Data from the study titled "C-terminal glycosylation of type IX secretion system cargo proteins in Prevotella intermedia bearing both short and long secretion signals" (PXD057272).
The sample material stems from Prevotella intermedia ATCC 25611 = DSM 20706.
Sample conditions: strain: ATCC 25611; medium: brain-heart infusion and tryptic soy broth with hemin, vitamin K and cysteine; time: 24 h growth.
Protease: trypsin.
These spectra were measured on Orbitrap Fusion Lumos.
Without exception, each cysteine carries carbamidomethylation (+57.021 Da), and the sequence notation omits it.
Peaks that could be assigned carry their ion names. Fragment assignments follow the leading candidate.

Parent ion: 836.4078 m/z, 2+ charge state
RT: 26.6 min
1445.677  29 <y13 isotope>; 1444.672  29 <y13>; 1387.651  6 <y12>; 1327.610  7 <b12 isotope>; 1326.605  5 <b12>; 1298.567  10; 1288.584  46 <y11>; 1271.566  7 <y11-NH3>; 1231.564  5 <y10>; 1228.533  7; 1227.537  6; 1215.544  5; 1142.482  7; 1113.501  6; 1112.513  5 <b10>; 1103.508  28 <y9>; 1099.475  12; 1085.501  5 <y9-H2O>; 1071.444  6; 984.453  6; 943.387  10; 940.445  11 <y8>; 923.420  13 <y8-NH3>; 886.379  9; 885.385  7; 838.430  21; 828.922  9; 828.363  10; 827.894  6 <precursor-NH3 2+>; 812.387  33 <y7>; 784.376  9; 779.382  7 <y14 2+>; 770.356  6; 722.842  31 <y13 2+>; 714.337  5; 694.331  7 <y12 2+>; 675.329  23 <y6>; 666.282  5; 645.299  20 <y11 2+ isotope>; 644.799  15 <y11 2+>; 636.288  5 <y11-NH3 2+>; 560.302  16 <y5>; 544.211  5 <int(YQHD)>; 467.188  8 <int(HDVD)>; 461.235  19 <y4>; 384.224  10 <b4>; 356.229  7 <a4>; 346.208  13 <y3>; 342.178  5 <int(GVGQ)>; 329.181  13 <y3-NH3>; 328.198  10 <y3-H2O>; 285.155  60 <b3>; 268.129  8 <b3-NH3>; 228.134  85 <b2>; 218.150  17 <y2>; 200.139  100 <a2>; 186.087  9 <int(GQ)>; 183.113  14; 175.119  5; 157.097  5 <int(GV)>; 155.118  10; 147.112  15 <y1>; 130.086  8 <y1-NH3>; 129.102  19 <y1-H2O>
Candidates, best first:
  NIGVGQYQHDVDQAK	0.99
Modifications: none | Elemental formula: C71H110N22O25 | Error: -0.1 ppm | Share of listed intensity explained: 81% | Neutral mass: 1670.801 Da | Order not fixed by the main ion series: none